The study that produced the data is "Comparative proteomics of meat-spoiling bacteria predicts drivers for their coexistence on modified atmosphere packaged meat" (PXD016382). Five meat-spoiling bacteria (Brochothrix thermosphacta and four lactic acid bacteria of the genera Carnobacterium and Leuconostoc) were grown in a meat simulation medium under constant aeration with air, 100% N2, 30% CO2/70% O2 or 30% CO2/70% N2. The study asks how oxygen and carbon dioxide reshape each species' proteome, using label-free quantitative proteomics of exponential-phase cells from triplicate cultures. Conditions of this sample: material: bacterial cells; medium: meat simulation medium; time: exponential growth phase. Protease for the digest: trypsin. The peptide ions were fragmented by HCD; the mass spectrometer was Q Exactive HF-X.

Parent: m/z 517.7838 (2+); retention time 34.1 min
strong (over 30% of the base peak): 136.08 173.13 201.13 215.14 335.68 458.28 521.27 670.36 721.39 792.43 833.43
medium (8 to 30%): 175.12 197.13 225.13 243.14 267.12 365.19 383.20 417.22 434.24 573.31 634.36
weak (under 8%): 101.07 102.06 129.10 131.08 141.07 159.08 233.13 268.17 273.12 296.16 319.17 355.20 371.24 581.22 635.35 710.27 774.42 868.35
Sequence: ELASLSGTTR (secure)
Mods: none | Share of listed intensity explained: 37% | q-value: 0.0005 | Neutral mass: 1033.553 Da
Fragment annotation:
m/z 175.12: y1
m/z 434.24: y4
m/z 521.27: y5
m/z 634.36: y6
m/z 721.39: y7
m/z 792.43: y8
m/z 243.14: b2
m/z 417.22: y4-NH3
m/z 774.42: y8-H2O
m/z 225.13: b2-H2O
m/z 296.16: b3-H2O
m/z 383.20: b4-H2O
m/z 102.06: a1
m/z 215.14: a2